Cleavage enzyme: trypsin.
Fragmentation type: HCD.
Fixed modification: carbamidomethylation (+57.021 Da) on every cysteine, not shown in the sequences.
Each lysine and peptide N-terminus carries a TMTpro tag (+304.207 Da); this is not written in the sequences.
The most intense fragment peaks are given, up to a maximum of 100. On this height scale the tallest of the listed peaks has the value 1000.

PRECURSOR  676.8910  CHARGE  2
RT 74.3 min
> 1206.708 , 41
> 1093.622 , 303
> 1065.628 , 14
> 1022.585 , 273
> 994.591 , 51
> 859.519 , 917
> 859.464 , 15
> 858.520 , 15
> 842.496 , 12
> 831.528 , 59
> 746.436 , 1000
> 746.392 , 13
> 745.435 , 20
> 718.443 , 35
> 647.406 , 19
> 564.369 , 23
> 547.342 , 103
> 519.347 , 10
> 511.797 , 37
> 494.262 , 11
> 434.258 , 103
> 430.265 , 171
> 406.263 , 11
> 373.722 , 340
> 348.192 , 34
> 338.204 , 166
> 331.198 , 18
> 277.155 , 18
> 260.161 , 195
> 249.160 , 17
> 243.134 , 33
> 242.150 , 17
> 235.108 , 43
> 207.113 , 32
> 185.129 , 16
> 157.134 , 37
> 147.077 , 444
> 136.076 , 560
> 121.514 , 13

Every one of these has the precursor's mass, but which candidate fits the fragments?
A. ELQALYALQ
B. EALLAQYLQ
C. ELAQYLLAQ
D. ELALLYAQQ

A; ELQALYALQ.

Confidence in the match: very strong
Fragment ions: 136.08 = imm(Y), 147.08 = y1, 157.13 = internal AL-CO, 185.13 = internal AL, 207.11 = internal YA-CO, 235.11 = internal YA, 242.15 = y2-H2O, 243.13 = y2-NH3, 249.16 = internal LY-CO, 260.16 = y2, 277.16 = internal LY, 331.20 = y3, 348.19 = internal ALY, 406.26 = a1, 434.26 = b1, 494.26 = y4, 519.35 = a2, 547.34 = b2, 647.41 = a3, 718.44 = a4, 746.44 = b4, 831.53 = a5, 842.50 = b5-NH3, 859.52 = b5, 994.59 = a6, 1022.59 = b6, 1065.63 = a7, 1093.62 = b7, 1206.71 = b8